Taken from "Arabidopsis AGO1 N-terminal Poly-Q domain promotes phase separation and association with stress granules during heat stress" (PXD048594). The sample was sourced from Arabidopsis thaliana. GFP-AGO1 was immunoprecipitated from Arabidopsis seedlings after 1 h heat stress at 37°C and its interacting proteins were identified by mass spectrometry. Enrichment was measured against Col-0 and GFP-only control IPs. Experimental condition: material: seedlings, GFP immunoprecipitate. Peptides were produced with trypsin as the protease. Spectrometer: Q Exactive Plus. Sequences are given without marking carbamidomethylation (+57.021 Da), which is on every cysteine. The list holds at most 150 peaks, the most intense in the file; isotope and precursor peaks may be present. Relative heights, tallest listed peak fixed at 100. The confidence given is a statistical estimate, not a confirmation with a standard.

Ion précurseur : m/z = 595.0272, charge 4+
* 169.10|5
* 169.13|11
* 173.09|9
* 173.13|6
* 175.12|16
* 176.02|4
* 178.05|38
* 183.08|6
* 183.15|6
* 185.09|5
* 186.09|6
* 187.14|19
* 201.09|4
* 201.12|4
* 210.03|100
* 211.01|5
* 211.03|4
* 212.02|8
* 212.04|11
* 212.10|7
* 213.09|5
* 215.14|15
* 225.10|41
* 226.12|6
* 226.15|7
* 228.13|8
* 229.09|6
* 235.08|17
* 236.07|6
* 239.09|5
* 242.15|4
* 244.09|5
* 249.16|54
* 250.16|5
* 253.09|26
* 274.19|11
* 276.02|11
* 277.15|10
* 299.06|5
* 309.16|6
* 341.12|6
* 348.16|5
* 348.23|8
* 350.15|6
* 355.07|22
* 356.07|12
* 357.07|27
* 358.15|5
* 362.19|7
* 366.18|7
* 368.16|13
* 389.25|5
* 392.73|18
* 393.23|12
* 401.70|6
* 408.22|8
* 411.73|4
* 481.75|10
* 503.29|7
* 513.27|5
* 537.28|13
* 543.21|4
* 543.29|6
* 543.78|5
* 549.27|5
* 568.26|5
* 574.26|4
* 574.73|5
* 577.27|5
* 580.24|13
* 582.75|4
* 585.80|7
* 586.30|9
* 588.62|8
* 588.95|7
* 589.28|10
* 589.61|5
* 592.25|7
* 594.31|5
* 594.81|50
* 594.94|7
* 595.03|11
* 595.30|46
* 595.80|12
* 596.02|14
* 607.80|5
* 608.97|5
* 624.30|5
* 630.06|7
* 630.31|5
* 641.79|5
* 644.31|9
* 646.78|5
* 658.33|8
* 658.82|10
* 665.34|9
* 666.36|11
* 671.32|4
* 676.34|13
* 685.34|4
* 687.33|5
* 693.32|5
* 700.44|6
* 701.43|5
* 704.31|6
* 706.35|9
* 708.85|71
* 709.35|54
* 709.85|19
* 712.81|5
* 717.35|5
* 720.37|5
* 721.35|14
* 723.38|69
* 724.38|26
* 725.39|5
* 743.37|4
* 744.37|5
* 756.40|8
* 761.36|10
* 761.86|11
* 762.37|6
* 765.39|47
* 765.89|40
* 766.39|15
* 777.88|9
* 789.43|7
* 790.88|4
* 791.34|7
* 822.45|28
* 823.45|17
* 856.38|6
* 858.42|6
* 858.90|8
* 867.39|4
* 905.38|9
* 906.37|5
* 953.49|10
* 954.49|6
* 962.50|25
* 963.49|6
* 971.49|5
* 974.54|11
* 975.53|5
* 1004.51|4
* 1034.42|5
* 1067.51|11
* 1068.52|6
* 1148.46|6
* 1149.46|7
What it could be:
1. YLTEHPDPNNENMVGYNNKK (confident)
PTMs: none
Elemental formula: C102H153N29O35S
Cleavages seen: 11 of 19
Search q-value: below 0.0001
Assigned peaks: {"389.25": "y3", "503.29": "y4", "666.36": "y5", "723.38": "y6", "362.19": "y6 2+", "822.45": "y7", "411.73": "y7 2+", "953.49": "y8", "1067.51": "y9", "761.36": "y13 2+", "867.39": "y15 2+", "624.30": "y16 3+", "277.15": "b2", "644.31": "b5", "856.38": "b7", "712.81": "b12 2+", "706.35": "y6-NH3", "704.31": "y12-NH3 2+", "582.75": "b10-NH3 2+", "646.78": "b11-H2O 2+", "249.16": "a2", "595.03": "p 4+", "350.15": "HPD internal", "368.16": "TEH internal", "250.16": "a2 isotope", "724.38": "y6 isotope", "725.39": "y6 2nd isotope", "761.86": "y13 2+ isotope", "762.37": "y13 2+ 2nd isotope", "823.45": "y7 isotope", "954.49": "y8 isotope", "1068.52": "y9 isotope"}